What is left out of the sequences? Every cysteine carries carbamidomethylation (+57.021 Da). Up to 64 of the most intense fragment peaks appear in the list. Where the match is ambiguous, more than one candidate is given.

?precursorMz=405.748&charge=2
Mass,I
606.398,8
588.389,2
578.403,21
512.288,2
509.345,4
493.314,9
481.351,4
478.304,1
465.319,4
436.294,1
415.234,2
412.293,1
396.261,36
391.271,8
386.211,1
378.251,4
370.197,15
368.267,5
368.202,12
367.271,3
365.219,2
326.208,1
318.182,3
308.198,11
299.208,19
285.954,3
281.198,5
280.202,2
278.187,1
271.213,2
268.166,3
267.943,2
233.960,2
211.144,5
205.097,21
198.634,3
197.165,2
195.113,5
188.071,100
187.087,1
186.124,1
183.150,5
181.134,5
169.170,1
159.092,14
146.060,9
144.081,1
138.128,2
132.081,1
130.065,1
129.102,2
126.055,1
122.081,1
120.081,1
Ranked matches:
  KGLPPLW: near certain, 99%
Molecular formula: C41H63N9O8 | Theoretical neutral mass: 809.4800 Da | Bond coverage: 5 of 6 | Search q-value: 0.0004 | Neutral mass: 809.481 Da
Marked peaks: imm(W) = 159.09, b2 = 186.12, y1-H2O = 187.09, b4^2+ = 198.63, y1 = 205.10, internal-GLP = 268.17, a3 = 271.21, b3-H2O = 281.20, b3 = 299.21, internal-LPP = 308.20, y2 = 318.18, internal-GLPP = 365.22, a4 = 368.27, b4-H2O = 378.25, b4 = 396.26, y3 = 415.23, a5 = 465.32, b5 = 493.31, y4 = 512.29, a6 = 578.40, b6-H2O = 588.39, b6 = 606.40

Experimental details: Species sampled: Caenorhabditis elegans. Experimental condition: strain: syp-4::ha(ie29); gfp::cosa-1(meIs8); genotype: HA-tagged SYP-4, GFP-tagged COSA-1; material: meiotic nuclei from germline; time: young adult (48 hours after L1); medium: peptone-enriched nematode growth medium with E. coli OP50; treatment: bait: anti-HA antibody (SYP-4::HA); extract: anti-HA immunoprecipitation, in-gel digestion. The proteins were cleaved with chymotrypsin.